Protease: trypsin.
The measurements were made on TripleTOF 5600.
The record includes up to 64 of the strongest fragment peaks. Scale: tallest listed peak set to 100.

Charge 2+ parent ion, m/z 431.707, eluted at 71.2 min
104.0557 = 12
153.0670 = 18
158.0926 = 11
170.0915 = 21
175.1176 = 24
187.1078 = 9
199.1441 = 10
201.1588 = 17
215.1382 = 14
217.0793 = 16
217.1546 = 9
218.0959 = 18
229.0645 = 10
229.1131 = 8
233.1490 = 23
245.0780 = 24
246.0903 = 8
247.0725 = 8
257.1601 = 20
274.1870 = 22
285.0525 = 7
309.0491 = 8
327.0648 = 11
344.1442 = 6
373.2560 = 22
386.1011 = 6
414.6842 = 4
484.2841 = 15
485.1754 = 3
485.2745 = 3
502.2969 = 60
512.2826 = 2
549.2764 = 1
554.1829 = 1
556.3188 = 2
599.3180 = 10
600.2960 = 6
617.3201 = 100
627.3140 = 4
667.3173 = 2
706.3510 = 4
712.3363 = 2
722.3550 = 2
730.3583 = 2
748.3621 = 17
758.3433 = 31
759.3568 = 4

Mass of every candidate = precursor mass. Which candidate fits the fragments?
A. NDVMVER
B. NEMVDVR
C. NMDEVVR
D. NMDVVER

C, i.e. NMDEVVR. Number of matched b and y ions: 2 for A, 3 for B, 7 for C and 5 for D.

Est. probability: 0.99
Fragment annotation: 158.09 -> y1-NH3+ | 175.12 -> y1+ | 199.14 -> VV internal | 217.08 -> DE-CO internal | 218.10 -> a2+ | 229.06 -> b2-NH3+ | 245.08 -> DE internal | 246.09 -> b2+ | 247.07 -> MD internal | 257.16 -> y2-NH3+ | 274.19 -> y2+ | 344.14 -> DEV internal | 373.26 -> y3+ | 484.28 -> y4-H2O+ | 485.27 -> y4-NH3+ | 502.30 -> y4+ | 599.32 -> y5-H2O+ | 600.30 -> y5-NH3+ | 617.32 -> y5+ | 730.36 -> y6-H2O+ | 748.36 -> y6+